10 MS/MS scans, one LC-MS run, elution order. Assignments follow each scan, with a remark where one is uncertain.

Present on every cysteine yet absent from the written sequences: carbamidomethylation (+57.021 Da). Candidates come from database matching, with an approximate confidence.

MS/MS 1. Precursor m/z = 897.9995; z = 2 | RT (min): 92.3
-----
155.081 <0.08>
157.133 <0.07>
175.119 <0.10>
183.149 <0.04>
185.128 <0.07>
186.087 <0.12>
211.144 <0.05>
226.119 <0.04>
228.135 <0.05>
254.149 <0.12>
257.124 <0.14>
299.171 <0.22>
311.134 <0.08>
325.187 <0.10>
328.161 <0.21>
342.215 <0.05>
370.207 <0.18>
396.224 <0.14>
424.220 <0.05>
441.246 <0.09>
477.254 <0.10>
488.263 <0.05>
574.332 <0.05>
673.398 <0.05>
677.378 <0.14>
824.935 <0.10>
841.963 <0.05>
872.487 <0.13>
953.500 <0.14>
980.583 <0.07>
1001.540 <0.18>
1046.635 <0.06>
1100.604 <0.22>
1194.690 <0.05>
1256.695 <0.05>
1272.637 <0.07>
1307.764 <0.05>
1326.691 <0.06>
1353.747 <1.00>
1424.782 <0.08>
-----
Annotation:
ion	m/z
y1 +R	175.119
y5	574.332
y6 +V	673.398
y8 +AQ	872.487
y9 +E	1001.540
y10 +V	1100.604
y12 +GV	1256.695
y13 +P	1353.747
y13^2+	677.378
y14 +A	1424.782
b2 +AL	185.128
b3 +N	299.171
b4 +A	370.207
b5 +A	441.246
b5-17	424.220
a2	157.133
a4	342.215
internal PG	155.081
internal NA	186.087
internal APG	226.119
internal LN	228.135
internal PGV	254.149
internal NAA	257.124
internal APGV	325.187
Candidate: ALNAAPGVVEAQVNLATR with an M+1 precursor (secure)
Theoretical neutral mass: 1792.9795 Da
Protein match: Copper-translocating P-type ATPase (SPO0794, Q5LVA8)
Protein's organism: Ruegeria pomeroyi
Neutral mass: 1793.984 Da (M+1 peak)
Order not fixed by the main ion series: A1-L2, G7-V8, A11-Q12, N14-T17

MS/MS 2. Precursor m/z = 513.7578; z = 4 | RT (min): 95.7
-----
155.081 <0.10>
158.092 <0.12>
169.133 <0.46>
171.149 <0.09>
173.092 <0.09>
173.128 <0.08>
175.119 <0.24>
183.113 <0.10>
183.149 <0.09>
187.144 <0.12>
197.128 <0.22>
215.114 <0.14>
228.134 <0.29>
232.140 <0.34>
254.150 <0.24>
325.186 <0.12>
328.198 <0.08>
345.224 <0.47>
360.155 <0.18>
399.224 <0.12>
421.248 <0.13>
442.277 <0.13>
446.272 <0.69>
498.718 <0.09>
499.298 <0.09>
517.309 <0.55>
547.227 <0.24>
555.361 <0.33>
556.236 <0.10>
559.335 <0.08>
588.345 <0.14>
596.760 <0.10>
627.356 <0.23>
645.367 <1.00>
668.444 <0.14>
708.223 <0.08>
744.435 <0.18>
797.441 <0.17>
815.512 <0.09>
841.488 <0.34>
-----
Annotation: no ion series assigned
Candidate: no reliable match
Neutral mass: 2051.002 Da

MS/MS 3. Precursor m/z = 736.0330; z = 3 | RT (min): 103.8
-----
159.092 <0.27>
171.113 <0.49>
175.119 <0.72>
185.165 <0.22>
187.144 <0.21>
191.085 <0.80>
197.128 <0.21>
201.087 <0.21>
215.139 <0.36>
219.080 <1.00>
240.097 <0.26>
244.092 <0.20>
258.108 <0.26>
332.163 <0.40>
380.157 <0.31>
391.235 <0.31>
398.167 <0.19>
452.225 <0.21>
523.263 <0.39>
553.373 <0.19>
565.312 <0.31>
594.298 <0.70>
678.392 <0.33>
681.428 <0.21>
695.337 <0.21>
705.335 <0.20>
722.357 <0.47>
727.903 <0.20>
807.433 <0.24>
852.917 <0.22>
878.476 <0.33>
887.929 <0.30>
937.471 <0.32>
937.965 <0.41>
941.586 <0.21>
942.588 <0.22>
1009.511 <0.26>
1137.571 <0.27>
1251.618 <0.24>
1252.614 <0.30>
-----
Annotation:
ion	m/z
y1 +R	175.119
y4 +YQV	565.312
y5 +L	678.392
y6 +E	807.433
y7 +A	878.476
y8 +M	1009.511
y9 +Q	1137.571
y10 +N	1251.618
y15^2+	887.929
y16^2+ +V	937.471
b2 +SM	219.080
b3 +I	332.163
a2	191.085
internal VA	171.113
internal AE	201.087
y16^2+ isotope	937.965
y10 isotope	1252.614
Candidate: SMIVASLDHNQMAELYQVR with an M+1 precursor (secure)
Theoretical neutral mass: 2204.0718 Da
Protein match: Transcriptional regulator, GntR family (SPO1375, Q5LTN8)
Protein's organism: Ruegeria pomeroyi
Neutral mass: 2205.077 Da (M+1 peak)
Order not fixed by the main ion series: S1-M2, A5-H9, Y16-V18

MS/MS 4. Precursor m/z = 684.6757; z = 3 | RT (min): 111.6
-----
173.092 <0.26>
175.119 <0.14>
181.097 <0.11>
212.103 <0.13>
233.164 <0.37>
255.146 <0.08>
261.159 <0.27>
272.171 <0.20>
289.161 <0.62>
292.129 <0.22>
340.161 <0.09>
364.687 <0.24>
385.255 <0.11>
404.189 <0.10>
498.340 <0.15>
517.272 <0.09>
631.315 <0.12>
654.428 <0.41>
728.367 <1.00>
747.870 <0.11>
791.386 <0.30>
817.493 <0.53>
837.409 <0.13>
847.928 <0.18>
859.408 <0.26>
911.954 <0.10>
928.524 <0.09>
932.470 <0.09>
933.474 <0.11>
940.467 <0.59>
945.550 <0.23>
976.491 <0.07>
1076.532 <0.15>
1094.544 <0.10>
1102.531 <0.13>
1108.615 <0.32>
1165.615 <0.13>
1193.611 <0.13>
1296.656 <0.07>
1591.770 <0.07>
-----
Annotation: no ion series assigned
Candidate: unassigned
Neutral mass: 2051.005 Da

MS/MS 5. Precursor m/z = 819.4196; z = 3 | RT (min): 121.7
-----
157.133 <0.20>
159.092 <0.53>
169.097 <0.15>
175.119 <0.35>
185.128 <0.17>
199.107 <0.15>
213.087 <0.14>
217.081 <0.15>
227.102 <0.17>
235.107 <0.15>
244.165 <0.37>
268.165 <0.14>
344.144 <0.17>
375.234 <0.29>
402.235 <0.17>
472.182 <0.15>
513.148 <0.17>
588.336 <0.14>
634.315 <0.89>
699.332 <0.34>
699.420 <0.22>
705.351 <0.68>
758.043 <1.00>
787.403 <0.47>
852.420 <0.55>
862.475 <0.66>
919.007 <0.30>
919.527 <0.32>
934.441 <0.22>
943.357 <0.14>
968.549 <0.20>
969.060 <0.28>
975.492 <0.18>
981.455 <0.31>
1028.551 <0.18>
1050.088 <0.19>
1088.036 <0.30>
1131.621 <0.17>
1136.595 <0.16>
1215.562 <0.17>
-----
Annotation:
ion	m/z
y1 +R	175.119
y6	699.420
y10	1028.551
y15^2+	787.403
y20^2+	1088.036
y21^3+ +P	758.043
b2 +AI	185.128
a2	157.133
Candidate: AIPPEFLDPTLPDGSANPLSQVR, carrying a sodium ion in place of a proton (+21.982 Da) at an undetermined site (uncertain)
Neutral mass: 2455.237 Da

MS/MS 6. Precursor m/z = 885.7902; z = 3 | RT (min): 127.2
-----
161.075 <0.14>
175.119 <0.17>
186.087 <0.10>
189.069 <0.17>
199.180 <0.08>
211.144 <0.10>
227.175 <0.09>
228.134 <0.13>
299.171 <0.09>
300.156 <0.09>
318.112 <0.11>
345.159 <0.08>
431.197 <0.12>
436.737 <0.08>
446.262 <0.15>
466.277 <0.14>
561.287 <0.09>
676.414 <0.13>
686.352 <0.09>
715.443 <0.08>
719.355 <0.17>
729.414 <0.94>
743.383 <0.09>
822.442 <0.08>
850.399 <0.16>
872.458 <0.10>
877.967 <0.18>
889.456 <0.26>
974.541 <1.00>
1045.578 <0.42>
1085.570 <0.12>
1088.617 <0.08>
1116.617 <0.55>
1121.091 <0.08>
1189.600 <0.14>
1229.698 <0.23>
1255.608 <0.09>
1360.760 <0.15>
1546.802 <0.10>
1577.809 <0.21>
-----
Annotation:
ion	m/z
y4	446.262
y5 +N[Deamidated]	561.287
y7 +GT	719.355
y8 +M	850.399
y15	1577.809
b2 +GM	189.069
a2	161.075
Candidate: GMLNAAQIAAHPLLTGFVMGTN[Deamidated]DLAK (uncertain)
Neutral mass: 2654.349 Da

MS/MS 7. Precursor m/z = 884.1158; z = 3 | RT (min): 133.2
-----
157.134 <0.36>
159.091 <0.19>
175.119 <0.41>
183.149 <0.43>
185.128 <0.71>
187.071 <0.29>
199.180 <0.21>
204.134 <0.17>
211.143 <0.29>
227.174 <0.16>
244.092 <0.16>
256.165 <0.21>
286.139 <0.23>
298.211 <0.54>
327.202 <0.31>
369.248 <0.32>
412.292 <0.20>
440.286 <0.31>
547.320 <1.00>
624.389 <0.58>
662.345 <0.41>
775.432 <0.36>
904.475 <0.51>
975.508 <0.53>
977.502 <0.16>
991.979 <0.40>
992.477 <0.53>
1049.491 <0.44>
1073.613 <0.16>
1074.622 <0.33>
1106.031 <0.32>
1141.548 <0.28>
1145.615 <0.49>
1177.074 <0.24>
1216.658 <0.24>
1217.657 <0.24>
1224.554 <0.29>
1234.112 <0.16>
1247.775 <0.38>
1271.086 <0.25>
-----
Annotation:
ion	m/z
y1 +R	175.119
y5	547.320
y6 +D	662.345
y7 +L	775.432
y8 +E	904.475
y9 +A	975.508
y11 +GL	1145.615
y12 +A	1216.658
y19^2+	991.979
y20^2+ +D	1049.491
y21^2+ +L	1106.031
y22^2+ +A	1141.548
y23^2+ +A	1177.074
b2 +AL	185.128
b3 +L	298.211
b4 +A	369.248
b5 +A	440.286
b12	1224.554
a2	157.134
a5	412.292
internal PI-28	183.149
internal LL-28	199.180
internal PI	211.143
internal LL	227.174
internal LAA	256.165
internal LDG	286.139
y19^2+ isotope	992.477
y12 isotope	1217.657
Candidate: ALLAALDGSCETPIAGLAELDGTTLR and a sodium ion in place of a proton (+21.982 Da), position not fixed by the fragments (probable)
Protein match: Porphobilinogen deaminase (hemC, Q5LMB4)
Protein's organism: Ruegeria pomeroyi
Neutral mass: 2649.326 Da

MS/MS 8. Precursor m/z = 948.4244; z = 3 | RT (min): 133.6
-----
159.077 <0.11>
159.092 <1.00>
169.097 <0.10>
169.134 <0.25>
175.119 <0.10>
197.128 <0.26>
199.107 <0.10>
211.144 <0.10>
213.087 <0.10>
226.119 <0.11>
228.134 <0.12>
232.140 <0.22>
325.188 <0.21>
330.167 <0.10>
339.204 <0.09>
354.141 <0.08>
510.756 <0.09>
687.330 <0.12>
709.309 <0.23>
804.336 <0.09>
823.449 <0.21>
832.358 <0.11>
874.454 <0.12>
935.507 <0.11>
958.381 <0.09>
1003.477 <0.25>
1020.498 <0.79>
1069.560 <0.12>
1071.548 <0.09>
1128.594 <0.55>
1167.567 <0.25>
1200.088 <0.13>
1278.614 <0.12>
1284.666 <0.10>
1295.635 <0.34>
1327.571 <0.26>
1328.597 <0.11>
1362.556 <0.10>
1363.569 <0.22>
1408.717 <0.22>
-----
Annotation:
ion	m/z
y7	709.309
y10 +PTL	1020.498
y11 +F	1167.567
y13 +GA	1295.635
b3 +TDH	354.141
b7	832.358
b12	1362.556
y10-17	1003.477
y13-17	1278.614
b9-18	958.381
internal TG	159.077
internal PV-28	169.134
internal PV	197.128
internal PT	199.107
internal LP	211.144
imm(W)	159.092
Candidate: TDHSLYDGSWAEWGAFPTLPVATGEN, carrying a sodium ion in place of a proton (+21.982 Da) at an undetermined site (uncertain)
Neutral mass: 2842.251 Da

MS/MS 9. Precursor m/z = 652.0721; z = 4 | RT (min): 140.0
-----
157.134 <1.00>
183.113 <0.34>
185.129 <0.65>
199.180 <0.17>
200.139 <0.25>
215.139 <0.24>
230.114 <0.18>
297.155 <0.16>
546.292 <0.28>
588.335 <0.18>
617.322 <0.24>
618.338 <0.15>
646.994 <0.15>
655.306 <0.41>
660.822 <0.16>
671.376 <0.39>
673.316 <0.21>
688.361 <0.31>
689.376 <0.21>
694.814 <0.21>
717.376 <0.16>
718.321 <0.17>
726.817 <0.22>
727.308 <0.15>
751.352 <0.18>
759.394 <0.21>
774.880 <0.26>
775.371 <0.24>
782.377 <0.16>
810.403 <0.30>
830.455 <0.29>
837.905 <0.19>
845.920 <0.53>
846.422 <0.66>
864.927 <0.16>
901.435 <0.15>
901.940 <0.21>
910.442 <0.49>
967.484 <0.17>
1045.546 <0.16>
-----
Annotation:
ion	m/z
y6	671.376
y12^2+	660.822
y14^2+ +LD	774.880
y15^2+ +A	810.403
y16^2+ +A	845.920
y17^2+ +E	910.442
b7	673.316
y17-18^2+	901.435
b7-18	655.306
a2	200.139
internal TGA	230.114
internal PAQ	297.155
y16^2+ isotope	846.422
y17-18^2+ isotope	901.940
Candidate: QVTDTGAIEAALDEIIAANPAQVEK plus a calcium ion in place of two protons (+37.947 Da), site not determined (uncertain)
Neutral mass: 2604.259 Da

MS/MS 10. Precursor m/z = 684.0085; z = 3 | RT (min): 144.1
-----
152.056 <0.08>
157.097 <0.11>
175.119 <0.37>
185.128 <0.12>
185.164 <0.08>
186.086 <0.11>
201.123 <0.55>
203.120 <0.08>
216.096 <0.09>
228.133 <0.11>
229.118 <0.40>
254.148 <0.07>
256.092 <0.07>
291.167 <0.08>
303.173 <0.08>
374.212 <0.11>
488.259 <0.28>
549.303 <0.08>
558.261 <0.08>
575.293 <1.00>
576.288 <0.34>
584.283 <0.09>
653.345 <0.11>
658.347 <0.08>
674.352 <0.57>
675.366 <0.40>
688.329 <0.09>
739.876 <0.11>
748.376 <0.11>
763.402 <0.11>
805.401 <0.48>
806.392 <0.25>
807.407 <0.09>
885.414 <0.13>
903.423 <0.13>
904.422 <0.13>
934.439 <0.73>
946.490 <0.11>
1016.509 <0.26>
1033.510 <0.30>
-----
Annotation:
ion	m/z
y1 +R	175.119
y2 +Q	303.173
y3 +A	374.212
y4 +N	488.259
y5 +S	575.293
y6 +V	674.352
y7 +M	805.401
y8 +E	934.439
y9 +V	1033.510
b2 +VG	157.097
b3 +A	228.133
b7	688.329
b9 +SQ	903.423
b10 +I	1016.509
y5-17	558.261
b9-18	885.414
internal NA	186.086
internal LS	201.123
internal SQ	216.096
internal VE	229.118
b9 isotope	904.422
Candidate: VGADTMLSQIVEMVSNAQR with an M+1 precursor (secure)
Theoretical neutral mass: 2048.0031 Da
Protein match: Copper-translocating P-type ATPase (SPOA0365, Q5LKL6)
Protein's organism: Ruegeria pomeroyi
Neutral mass: 2049.004 Da (M+1 peak)
Order not fixed by the main ion series: V1-G2, D4-L7, S8-Q9

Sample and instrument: The study's record names Alteromonas macleodii and Ruegeria pomeroyi DSS-3. Sample conditions: strain: DSS-3; material: cells; medium: acetate. Digestion: trypsin. Instrument used: Orbitrap Fusion.